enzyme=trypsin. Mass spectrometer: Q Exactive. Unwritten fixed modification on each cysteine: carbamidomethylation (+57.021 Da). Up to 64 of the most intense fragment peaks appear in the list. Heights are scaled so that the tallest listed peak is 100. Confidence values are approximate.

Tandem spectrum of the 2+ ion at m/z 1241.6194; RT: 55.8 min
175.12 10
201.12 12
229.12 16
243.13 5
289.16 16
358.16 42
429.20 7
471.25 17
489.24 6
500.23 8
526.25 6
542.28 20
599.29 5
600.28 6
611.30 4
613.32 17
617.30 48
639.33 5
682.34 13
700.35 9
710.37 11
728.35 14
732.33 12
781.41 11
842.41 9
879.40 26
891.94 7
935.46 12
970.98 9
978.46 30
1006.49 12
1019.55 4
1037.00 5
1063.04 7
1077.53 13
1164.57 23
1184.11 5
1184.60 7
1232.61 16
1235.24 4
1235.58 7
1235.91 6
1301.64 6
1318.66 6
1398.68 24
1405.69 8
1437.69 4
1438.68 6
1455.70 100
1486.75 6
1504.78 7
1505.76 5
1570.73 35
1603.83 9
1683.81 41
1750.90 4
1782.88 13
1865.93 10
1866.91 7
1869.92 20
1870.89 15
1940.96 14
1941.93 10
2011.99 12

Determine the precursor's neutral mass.
2481.224 Da, which is the difference m/z − 1.00728 multiplied by 2.

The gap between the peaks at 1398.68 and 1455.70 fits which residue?
The gap equals 57.02 and corresponds to glycine (G), which has a residue mass of 57.02.

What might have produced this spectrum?
DLEIAASVLDGPHSVVFDQAENR
Confidence in the match: 99%
Other candidates: n/a

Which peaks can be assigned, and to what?
175.12 y1
201.12 a2
229.12 b2
243.13 LE internal
289.16 y2
358.16 b3
471.25 b4
489.24 y4
542.28 b5
599.29 y5-H2O
600.28 y5-NH3
613.32 b6
617.30 y5
682.34 b7-H2O
700.35 b7
728.35 y13++
732.33 y6
781.41 b8-H2O
842.41 y15++
879.40 y7
891.94 y16++
935.46 y17++
970.98 y18++
978.46 y8
1006.49 y19++
1063.04 y20++
1077.53 y9
1164.57 y10
1232.61 parent-H2O++
1301.64 y11
1318.66 b13
1398.68 y12
1405.69 b14
1437.69 y13-H2O
1438.68 y13-NH3
1455.70 y13
1486.75 b15-H2O
1504.78 b15
1570.73 y14
1603.83 b16
1683.81 y15
1750.90 b17
1782.88 y16
1865.93 b18
1869.92 y17
1940.96 y18
2011.99 y19

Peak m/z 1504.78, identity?
m/z 1504.78 is b15: the first 15 residues (DLEIAASVLDGPHSV), charge 1+.

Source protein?
Ornithine carbamoyltransferase (argF, Q0RFB0), residues 273 to 295.

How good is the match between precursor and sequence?
The mass error is +4.3 ppm, as the calculated m/z is 1241.6141.